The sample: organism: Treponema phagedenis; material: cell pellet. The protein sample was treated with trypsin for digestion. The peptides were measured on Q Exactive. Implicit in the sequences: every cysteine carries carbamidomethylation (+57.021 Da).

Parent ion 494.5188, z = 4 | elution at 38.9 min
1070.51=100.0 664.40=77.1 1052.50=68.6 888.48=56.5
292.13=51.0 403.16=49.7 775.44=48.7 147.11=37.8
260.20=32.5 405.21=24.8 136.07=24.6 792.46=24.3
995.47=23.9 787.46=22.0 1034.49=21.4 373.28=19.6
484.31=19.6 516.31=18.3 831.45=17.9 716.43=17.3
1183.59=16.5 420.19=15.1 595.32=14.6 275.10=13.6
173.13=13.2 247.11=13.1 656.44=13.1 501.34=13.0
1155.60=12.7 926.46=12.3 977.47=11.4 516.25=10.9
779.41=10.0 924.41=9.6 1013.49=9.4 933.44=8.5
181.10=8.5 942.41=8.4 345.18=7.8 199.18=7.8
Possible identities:
  KTDIHTTESGLQYQIIK (prob. 99%)
Mods: none; Elemental formula: C87H143N23O29; Theoretical neutral mass: 1974.0422 Da; Precursor error: +2.0 ppm; Backbone bonds with an ion: 11 of 16; Observed mass: 1974.046 Da; Order not shown by the fragments: K1-D3, I4-H5, T6-E8
Annotation: 1070.51 -> b(10) | 664.40 -> y(5) | 1052.50 -> b(10)-H2O | 292.13 -> internal QY | 775.44 -> y(6)-NH3 | 147.11 -> y(1) | 260.20 -> y(2) | 405.21 -> internal LQY | 792.46 -> y(6) | 995.47 -> b(9)-H2O | 373.28 -> y(3) | 484.31 -> y(4)-NH3 | 1183.59 -> b(11) | 420.19 -> internal QYQ | 595.32 -> b(5) | 501.34 -> y(4) | 1155.60 -> a(11) | 926.46 -> b(8) | 779.41 -> b(7)-H2O | 1013.49 -> b(9) | 345.18 -> b(3)